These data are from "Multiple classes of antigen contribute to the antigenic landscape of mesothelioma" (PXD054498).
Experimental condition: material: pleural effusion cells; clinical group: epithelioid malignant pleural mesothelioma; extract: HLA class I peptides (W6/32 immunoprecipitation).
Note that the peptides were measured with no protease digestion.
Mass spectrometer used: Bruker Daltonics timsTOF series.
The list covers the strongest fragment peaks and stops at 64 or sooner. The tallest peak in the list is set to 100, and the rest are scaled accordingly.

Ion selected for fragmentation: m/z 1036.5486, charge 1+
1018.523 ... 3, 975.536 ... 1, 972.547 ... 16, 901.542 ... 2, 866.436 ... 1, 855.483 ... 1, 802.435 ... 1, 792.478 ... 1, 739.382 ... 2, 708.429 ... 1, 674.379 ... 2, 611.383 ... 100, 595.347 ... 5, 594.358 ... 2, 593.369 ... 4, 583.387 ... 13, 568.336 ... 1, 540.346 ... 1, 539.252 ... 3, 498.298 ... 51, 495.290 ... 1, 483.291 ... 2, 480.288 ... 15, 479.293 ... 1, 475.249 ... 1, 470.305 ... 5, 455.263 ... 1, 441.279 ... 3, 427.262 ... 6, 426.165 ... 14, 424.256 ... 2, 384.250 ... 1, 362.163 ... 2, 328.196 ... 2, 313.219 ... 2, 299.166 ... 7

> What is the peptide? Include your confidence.
AVQKAIPM[Oxidation]Y - high

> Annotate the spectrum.
- b3, 299.166
- internal KAI, 313.219
- internal QKA, 328.196
- y3-CH4SO, 362.163
- y3, 426.165
- b4, 427.262
- internal QKAI, 441.279
- a5, 470.305
- y4-CH4SO, 475.249
- b5-H2O, 480.288
- b5, 498.298
- y4, 539.252
- a6, 583.387
- b6-H2O, 593.369
- b6-NH3, 594.358
- b6, 611.383
- y6-CH4SO, 674.379
- b7, 708.429
- y7-CH4SO, 802.435
- y7, 866.436
- prec-CH4SO, 972.547
- prec-H2O, 1018.523

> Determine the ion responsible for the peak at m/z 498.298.
m/z 498.298 is identified as b5, representing the first 5 residues (AVQKA), charge 1+.

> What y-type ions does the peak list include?
y3, y4 and y7.

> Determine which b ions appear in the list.
b3, b4, b5, b6 and b7.